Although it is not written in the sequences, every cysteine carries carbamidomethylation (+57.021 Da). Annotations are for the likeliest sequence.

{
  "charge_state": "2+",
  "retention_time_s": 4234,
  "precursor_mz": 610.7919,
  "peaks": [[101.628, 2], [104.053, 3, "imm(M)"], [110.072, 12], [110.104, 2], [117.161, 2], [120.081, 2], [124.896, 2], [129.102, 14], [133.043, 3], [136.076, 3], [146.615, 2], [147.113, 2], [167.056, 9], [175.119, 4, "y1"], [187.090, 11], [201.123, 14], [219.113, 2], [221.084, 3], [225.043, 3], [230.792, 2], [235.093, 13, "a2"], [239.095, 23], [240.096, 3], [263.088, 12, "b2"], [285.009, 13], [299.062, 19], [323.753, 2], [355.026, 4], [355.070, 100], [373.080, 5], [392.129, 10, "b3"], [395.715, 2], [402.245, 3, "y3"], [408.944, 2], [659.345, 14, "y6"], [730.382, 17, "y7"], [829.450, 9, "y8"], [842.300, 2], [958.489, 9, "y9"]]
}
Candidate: MMEVAAADVQR (0.99)
Explained intensity: 26% | Bonds covered: 6 of 10 | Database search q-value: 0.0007 | Species: Mus musculus | Precursor neutral mass: 1219.569 Da | Order taken from the database: A6-D8, V9-Q10

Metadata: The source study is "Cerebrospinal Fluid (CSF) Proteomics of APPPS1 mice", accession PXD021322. The sample analysed here came from Mus musculus. Sample details: material: cerebrospinal fluid; time: adult. Digestion enzyme: trypsin. MS instrument: Q Exactive | fragmentation: HCD.